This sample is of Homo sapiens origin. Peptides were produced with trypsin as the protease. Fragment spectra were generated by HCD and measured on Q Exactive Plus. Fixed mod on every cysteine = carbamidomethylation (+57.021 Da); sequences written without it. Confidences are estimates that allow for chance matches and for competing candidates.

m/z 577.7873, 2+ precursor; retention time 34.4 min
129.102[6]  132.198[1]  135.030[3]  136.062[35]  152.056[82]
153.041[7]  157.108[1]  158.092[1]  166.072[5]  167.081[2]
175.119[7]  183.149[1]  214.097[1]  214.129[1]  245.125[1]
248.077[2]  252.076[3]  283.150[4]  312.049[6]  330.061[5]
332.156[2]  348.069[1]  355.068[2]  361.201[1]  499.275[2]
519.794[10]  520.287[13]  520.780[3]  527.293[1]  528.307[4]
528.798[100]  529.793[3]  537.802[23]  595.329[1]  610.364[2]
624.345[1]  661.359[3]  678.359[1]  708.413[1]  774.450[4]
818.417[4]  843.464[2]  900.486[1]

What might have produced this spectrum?
1. RGS[Phospho]IGAALSSR (99%)

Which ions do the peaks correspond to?
528.798 is parent-H3PO4++, 175.119 is y1, 283.150 is b3-H3PO4, 774.450 is y8, 661.359 is y7, 843.464 is y9-H3PO4, 332.156 is y3-NH3, 900.486 is y10-H3PO4, 214.129 is b2, 595.329 is b7-H3PO4, 158.092 is y1-NH3, 708.413 is b8-H3PO4, 245.125 is y2-NH3, 157.108 is y1-H2O